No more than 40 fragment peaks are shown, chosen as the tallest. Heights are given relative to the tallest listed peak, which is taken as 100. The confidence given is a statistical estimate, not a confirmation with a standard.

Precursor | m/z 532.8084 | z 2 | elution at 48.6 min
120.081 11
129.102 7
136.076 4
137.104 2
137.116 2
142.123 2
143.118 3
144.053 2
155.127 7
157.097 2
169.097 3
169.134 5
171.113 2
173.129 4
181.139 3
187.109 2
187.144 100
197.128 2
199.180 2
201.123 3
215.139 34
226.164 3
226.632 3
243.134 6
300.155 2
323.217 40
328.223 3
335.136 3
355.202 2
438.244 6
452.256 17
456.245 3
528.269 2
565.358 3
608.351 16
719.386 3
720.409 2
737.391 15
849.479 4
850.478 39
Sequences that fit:
- TILEGIDPAK[Label:13C(6)15N(2)] - almost certain
Formula: C41[13C]6H81N9[15N]2O16 | Explained intensity: 77% | Cleavages seen: 7 of 9 | Measured neutral mass: 1063.602 Da | Order not shown by the fragments: T1-I2, G5-I6
Matched peaks:
| m/z | ion |
|---|---|
| 137.116 | y1-H2O |
| 143.118 | internal-GI-CO |
| 155.127 | y1 |
| 169.097 | internal-PA |
| 171.113 | internal-GI |
| 187.144 | a2 |
| 197.128 | b2-H2O |
| 215.139 | b2 |
| 226.164 | y2 |
| 243.134 | internal-LE |
| 300.155 | internal-LEG |
| 323.217 | y3 |
| 328.223 | b3 |
| 438.244 | y4 |
| 608.351 | y6 |
| 719.386 | y7-H2O |
| 737.391 | y7 |
| 850.478 | y8 |

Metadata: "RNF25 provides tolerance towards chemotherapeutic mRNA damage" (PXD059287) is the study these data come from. Source organism: Homo sapiens. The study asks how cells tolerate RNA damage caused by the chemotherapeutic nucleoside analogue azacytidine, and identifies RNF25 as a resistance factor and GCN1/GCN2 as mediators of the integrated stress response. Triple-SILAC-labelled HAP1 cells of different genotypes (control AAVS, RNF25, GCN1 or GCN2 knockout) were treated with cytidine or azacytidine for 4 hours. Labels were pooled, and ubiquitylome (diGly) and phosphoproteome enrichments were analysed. Experimental condition: strain: HAP1; material: cells; dose: 5 µM; time: 4 hours; extract: diGly (ubiquitin remnant) peptide enrichment. Enzymatic digestion was performed using trypsin. Spectra were acquired by HCD fragmentation; the instrument was Q Exactive Plus.